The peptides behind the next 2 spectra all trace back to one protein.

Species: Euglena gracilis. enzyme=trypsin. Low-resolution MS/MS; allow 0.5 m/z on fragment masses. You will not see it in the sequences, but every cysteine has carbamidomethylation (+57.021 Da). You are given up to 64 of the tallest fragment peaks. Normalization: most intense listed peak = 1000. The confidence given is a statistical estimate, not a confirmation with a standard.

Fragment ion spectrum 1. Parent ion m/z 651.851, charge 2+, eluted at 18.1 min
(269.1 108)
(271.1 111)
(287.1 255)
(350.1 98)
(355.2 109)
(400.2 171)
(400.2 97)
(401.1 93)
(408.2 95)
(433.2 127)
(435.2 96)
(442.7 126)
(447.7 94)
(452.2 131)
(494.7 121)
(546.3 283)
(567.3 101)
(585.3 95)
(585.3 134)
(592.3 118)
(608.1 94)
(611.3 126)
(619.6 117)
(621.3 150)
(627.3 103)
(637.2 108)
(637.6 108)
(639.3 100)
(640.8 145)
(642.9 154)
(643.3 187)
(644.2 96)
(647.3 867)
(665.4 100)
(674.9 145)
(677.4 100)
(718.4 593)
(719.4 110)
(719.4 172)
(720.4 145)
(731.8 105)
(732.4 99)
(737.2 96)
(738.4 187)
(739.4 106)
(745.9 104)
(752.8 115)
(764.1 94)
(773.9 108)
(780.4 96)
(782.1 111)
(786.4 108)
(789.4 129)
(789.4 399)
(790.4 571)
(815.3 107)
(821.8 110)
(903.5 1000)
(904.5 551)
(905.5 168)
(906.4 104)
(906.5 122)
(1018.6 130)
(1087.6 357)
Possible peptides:
#1 TNALNAATIQASK (0.99)
Labelled peaks: {"y4": 433.2, "y5": 546.3, "y6": 647.3, "y7": 718.4, "y8": 789.4, "y9": 903.5, "y9 2+": 452.2, "y11": 1087.6, "b3": 287.1, "b4": 400.2, "b6": 585.3, "b3-H2O": 269.1, "b6-H2O": 567.3, "b7-NH3": 639.3, "p-H2O 2+": 642.9, "y7 isotope": 719.4, "y9 isotope": 904.5}

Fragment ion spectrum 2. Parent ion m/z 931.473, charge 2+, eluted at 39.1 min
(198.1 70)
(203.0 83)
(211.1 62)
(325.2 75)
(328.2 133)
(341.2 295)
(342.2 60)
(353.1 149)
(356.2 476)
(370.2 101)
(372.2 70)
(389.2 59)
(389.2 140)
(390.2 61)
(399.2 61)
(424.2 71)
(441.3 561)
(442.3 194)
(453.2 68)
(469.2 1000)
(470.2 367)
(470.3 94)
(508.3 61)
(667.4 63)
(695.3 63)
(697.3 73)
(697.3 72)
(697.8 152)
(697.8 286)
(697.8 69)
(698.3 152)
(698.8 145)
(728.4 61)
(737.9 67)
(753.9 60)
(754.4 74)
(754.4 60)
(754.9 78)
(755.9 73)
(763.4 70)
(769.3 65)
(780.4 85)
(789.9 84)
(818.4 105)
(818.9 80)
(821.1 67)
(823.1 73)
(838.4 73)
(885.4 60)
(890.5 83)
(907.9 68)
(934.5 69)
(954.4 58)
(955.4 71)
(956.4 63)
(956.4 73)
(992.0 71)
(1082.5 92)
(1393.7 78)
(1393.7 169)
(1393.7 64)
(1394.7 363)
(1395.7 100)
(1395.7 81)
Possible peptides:
#1 VQGALPTIQYCLENGAK (0.99)
Labelled peaks: {"y4": 389.2, "y8": 954.4, "y9": 1082.5, "y12": 1393.7, "y12 2+": 697.8, "y13 2+": 753.9, "y14 2+": 789.9, "y15 2+": 818.4, "b4": 356.2, "b5": 469.2, "b7": 667.4, "b8": 780.4, "y4-NH3": 372.2, "b2-NH3": 211.1, "b8-NH3": 763.4, "b9-H2O": 890.5, "a4": 328.2, "a5": 441.3, "b5 isotope": 470.2}

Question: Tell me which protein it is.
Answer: Phosphoglycerate kinase (PGKP, Q66PT3).

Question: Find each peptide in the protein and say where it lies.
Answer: TNALNAATIQASK (49-61), VQGALPTIQYCLENGAK (198-214).

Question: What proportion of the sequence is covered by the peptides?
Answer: 30/1000 residues (3%).